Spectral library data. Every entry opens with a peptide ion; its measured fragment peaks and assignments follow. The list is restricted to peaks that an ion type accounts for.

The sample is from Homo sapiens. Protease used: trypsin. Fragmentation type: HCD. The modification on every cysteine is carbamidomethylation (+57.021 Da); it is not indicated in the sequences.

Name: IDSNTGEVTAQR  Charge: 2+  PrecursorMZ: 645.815
112.087 43 imm R-NH3
175.119 267 y1
184.073 38 SN-H2O internal
188.105 36 NT-CO internal
198.087 45 NT-H2O internal
200.104 31 AQ internal
201.123 293 a2
202.083 155 SN internal
216.098 50 NT internal
229.118 442 b2
286.149 68 y2-NH3
298.140 41 b3-H2O
303.179 99 y2
316.152 89 b3
357.189 43 y3-NH3
374.214 180 y3
412.185 31 b4-H2O
418.159 41 DSNT internal
422.222 54 y8-H2O^2
458.231 79 y4-NH3
475.263 425 y4
479.238 33 y9-H2O^2
479.735 52 y9-NH3^2
523.248 40 y10-NH3^2
574.332 471 y5
703.372 237 y6
742.392 50 y7-H2O
743.373 45 y7-NH3
760.395 999 y7
843.436 54 y8-H2O
861.442 583 y8
958.466 111 y9-NH3
975.485 215 y9
1044.508 65 y10-H2O
1045.488 126 y10-NH3
1062.520 516 y10
1160.526 174 y11-NH3
1177.548 444 y11
How sure: very strong

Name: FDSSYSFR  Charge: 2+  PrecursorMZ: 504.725
120.081 999 imm F
136.076 445 imm Y
175.071 69 SS internal
175.119 262 y1
235.109 144 a2
263.106 98 b2
409.221 79 y3
572.287 103 y4
659.322 110 y5
746.348 284 y6
861.367 162 y7
How sure: very strong

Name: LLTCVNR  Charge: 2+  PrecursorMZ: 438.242
112.087 34 imm R-NH3
158.092 48 y1-NH3
175.119 347 y1
199.180 503 a2
227.176 146 b2
272.135 78 y2-NH3
289.161 74 y2
371.205 51 y3-NH3
372.698 33 y6-H2O^2
388.230 160 y3
531.233 24 y4-NH3
548.261 284 y4
632.285 60 y5-NH3
649.308 999 y5
744.384 78 y6-H2O
762.393 260 y6
How sure: very strong

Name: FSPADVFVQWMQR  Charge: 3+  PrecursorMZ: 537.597
120.081 999 imm F
141.103 63 PA-CO internal
158.092 18 y1-NH3
159.092 240 imm W
169.097 72 PA internal
175.119 198 y1
207.113 201 a2
219.150 73 VF-CO internal
228.135 44 VQ internal
235.107 91 b2
247.145 45 VF internal
256.130 24 SPA internal
260.106 26 MQ internal
284.124 470 PAD internal
286.150 84 y2-NH3
302.139 50 y4-NH3^2
303.178 130 y2
362.173 22 DVF internal
371.156 52 SPAD internal
383.193 176 PADV internal
417.194 36 y3-NH3
434.218 248 y3
500.214 58 b5-H2O
518.222 32 b5
530.262 147 PADVF internal
589.298 42 a6
599.283 66 b6-H2O
603.272 40 y4-NH3
617.289 128 b6
620.296 566 y4
731.330 198 y5-NH3
746.354 26 b7-H2O
748.354 439 y5
764.360 49 b7
830.403 26 y6-NH3
847.423 176 y6
977.462 21 y7-NH3
994.491 93 y7
1208.591 34 y9
How sure: very strong